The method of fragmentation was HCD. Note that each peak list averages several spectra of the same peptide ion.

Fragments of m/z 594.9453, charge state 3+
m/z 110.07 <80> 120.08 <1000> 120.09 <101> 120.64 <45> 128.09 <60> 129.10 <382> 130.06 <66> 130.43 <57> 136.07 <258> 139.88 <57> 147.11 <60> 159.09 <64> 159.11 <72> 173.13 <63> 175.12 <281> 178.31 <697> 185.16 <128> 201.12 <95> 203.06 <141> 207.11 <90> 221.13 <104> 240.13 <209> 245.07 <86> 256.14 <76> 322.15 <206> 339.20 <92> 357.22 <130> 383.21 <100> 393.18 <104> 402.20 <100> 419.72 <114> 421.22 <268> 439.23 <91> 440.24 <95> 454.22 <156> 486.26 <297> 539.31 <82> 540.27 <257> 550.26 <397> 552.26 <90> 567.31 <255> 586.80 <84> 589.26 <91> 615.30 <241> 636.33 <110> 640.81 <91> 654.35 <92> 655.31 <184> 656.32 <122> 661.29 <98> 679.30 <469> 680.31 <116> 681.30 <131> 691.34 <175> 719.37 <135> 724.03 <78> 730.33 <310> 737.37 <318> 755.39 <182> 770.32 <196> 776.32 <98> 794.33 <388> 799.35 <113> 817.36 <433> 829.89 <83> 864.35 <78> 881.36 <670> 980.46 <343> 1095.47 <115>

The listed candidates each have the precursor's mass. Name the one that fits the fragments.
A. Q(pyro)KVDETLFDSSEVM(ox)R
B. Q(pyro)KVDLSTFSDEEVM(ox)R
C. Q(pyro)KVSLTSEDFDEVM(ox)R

B, which is Q(pyro)KVDLSTFSDEEVM(ox)R. Matched b and y ions by option: 7 for A, 13 for B and 8 for C.

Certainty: 99%
Explained peaks: {"imm. F": 120.08, "y7": 881.36, "y5": 679.30, "y7-CH4SO": 817.36, "y4": 550.26, "y6": 794.33, "b7-H2O": 737.37, "y6-CH4SO": 730.33, "y4-CH4SO": 486.26, "y1": 175.12, "y3": 421.22, "b5": 567.31, "y5-CH4SO": 615.30, "b2": 240.13, "y2": 322.15, "b7": 755.39, "b4": 454.22, "int SD": 203.06, "y3-CH4SO": 357.22, "y5 M+1": 680.31, "b6-H2O": 636.33, "y5-H2O": 661.29, "y6-H2O": 776.32, "int LS": 201.12, "b6": 654.35, "b3": 339.20, "precursor-NH3(3+)": 589.26, "int DE": 245.07, "a5": 539.31, "int LS-CO": 173.13}